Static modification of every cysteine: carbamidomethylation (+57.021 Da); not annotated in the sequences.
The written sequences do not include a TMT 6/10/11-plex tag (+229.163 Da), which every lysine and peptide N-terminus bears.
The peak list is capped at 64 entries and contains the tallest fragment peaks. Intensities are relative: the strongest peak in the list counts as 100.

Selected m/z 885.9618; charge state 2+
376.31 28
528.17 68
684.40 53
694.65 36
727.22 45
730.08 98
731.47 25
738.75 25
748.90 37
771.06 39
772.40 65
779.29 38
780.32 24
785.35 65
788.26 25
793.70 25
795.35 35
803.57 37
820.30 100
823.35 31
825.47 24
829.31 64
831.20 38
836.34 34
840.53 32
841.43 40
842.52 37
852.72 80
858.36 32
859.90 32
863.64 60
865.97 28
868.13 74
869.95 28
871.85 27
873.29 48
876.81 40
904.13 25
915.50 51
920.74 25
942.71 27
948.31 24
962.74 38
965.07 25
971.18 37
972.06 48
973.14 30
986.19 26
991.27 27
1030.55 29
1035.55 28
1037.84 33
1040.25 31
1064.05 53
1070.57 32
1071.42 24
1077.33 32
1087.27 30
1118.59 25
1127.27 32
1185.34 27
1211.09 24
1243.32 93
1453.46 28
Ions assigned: 986.19 is y8; 1243.32 is y10 +AW; 785.35 is b5; 971.18 is b6 +W; 1453.46 is b11; 528.17 is y4 or b3; 876.81 is prec-H2O(2+)
Proposed peptide: SNPAWWSGQPIWL
Confidence: 45%
Measured neutral mass: 1769.909 Da

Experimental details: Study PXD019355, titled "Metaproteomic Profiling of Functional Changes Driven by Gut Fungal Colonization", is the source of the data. The sample analysed here came from Mus musculus. Recorded for this sample: material: jejunal tissue. enzyme=trypsin. Run on Orbitrap Fusion Lumos, fragmented with CID. Fragments were measured at unit resolution, so match them within 0.5 m/z.